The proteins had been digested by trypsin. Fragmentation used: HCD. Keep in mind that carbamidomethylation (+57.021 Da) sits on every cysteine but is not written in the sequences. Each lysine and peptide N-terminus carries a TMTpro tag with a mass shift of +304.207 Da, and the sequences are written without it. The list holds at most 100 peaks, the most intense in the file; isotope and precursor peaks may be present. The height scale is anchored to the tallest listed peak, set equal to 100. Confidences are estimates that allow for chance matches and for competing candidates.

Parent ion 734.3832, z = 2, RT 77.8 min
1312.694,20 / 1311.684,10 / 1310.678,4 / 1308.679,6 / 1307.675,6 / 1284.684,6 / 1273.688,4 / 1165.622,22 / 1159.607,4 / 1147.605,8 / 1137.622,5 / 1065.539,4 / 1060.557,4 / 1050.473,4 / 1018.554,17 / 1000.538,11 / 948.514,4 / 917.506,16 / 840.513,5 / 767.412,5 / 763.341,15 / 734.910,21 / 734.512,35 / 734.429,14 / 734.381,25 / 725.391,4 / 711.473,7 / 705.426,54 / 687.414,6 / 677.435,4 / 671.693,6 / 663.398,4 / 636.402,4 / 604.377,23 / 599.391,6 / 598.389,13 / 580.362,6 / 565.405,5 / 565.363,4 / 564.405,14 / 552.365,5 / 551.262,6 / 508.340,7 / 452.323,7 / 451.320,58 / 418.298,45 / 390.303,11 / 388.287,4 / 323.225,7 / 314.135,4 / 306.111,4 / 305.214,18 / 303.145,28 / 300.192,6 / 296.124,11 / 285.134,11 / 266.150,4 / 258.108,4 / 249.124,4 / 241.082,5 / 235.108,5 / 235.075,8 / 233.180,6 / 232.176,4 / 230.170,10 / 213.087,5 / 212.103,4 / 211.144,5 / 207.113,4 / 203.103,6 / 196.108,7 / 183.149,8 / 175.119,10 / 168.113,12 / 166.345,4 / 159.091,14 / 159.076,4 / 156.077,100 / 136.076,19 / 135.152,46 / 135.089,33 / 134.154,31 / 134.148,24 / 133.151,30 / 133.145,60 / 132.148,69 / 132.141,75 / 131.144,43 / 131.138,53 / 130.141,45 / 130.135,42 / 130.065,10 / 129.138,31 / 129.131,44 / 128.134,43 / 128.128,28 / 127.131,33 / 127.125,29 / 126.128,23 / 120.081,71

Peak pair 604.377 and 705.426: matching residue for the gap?
Observed difference: 101.049. Matching residue: threonine (T). Residue mass: 101.048.

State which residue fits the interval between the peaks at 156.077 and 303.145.
It works out to 147.068, which fits phenylalanine (F) (residue mass 147.068).

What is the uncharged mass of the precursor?
By the relation M = (m/z − 1.00728) × 2, M is 1466.752 Da.

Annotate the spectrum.
  120.081 imm F
  126.128 reporter
  127.125 reporter
  127.131 reporter
  128.128 reporter
  128.134 reporter
  129.131 reporter
  129.138 reporter
  130.135 reporter
  130.141 reporter
  131.138 reporter
  131.144 reporter
  132.141 reporter
  132.148 reporter
  133.145 reporter
  133.151 reporter
  134.148 reporter
  134.154 reporter
  135.152 reporter
  156.077 y1
  159.091 imm W
  213.087 internal PD
  249.124 internal TF
  285.134 y2-H2O
  296.124 internal TPD-H2O
  303.145 y2
  305.214 intact tag
  314.135 internal TPD
  390.303 a1
  418.298 b1
  551.262 y4
  604.377 b2
  677.435 a3
  687.414 b3-H2O
  705.426 b3
  734.381 precursor^2
  763.341 y6
  917.506 b5
  1000.538 b6-H2O
  1018.554 b6
  1050.473 y8
  1137.622 a7
  1147.605 b7-H2O
  1165.622 b7
  1312.694 b8

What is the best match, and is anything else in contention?
IWTPDTFFH (99%)